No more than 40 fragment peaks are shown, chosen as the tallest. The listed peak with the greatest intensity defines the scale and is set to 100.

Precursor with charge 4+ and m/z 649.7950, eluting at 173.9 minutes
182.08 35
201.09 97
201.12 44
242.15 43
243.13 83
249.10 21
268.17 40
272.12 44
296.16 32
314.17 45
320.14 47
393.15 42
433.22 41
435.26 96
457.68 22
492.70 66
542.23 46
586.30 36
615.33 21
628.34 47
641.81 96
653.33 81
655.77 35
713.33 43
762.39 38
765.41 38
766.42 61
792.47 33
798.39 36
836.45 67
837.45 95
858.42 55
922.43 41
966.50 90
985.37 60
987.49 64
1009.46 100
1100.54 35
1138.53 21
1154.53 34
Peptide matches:
#1 QTM[+15.9949]SHDSQAVASSLQSC[+57.0215]FSHLMK [60%]
Peak identities:
1009.46  y8
492.70  b9-H2O 2+
985.37  b9-NH3
542.23  b10-H2O 2+
242.15  int(AVA)
393.15  b7-H2O 2+
922.43  y7
762.39  y6
457.68  b8-NH3 2+
615.33  y5

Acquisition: Sample species: Homo sapiens. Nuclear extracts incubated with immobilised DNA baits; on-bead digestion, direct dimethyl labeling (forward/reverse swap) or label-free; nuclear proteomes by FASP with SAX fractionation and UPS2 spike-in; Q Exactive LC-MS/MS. Sample details: material: peripheral blood mononuclear cell nuclear extract; treatment: none (nuclear proteome); extract: nuclear extract, FASP digest; method: label-free, SAX fractionation; fraction: SAX pH 6. The digest was prepared with trypsin. Method used for fragmentation: HCD.